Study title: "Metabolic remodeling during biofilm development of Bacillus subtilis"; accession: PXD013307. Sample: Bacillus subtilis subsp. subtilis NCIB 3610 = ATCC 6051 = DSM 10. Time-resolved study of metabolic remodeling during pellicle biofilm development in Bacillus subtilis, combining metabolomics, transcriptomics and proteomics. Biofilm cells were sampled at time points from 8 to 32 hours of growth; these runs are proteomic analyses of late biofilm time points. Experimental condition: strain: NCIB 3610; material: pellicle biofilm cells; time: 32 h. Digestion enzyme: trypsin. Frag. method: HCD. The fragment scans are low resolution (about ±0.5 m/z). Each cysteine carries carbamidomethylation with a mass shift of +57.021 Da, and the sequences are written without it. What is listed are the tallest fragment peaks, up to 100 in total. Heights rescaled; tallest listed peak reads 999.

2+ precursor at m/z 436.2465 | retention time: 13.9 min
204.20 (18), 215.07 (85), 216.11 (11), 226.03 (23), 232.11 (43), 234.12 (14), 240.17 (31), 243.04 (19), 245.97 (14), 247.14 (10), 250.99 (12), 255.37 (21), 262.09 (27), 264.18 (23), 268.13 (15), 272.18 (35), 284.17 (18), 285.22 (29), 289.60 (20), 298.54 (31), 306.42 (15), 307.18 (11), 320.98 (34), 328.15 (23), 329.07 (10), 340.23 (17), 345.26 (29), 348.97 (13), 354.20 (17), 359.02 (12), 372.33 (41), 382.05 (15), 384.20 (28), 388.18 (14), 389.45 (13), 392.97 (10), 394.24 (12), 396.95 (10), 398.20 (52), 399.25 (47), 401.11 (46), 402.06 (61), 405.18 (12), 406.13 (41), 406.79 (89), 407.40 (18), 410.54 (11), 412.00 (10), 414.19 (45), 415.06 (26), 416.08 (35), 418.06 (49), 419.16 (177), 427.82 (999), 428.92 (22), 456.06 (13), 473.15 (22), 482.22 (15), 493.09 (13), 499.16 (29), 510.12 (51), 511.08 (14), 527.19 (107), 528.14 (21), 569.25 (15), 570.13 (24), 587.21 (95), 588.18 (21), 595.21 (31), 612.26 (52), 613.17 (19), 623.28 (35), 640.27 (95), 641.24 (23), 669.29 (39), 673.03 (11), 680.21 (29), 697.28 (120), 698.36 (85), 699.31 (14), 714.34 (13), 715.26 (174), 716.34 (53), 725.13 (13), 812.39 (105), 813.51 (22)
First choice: RQNQIGR (0.99)
Elemental formula: C34H62N16O11
Calculated monoisotopic mass: 870.4784 Da
Precursor mass error: +0.1 ppm
Share of listed intensity explained: 29%
Bond coverage: 6 of 6
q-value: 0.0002
Taxon: Bacillus subtilis
Measured neutral mass: 870.478 Da
Order not shown by the fragments: none
Annotation: 232.11 [y2+ +GR]; 345.26 [y3+ +I]; 473.15 [y4+ +Q]; 587.21 [y5+ +N]; 715.26 [y6+ +Q]; 527.19 [b4+]; 640.27 [b5+ +I]; 697.28 [b6+ +G]; 215.07 [y2-NH3+]; 328.15 [y3-NH3+]; 510.12 [b4-NH3+]; 623.28 [b5-NH3+]; 680.21 [b6-NH3+]; 499.16 [a4+]; 612.26 [a5+]; 669.29 [a6+]; 511.08 [b4-NH3+ iso1]; 528.14 [b4+ iso1]; 588.18 [y5+ iso1]; 641.24 [b5+ iso1]; 716.34 [y6+ iso1]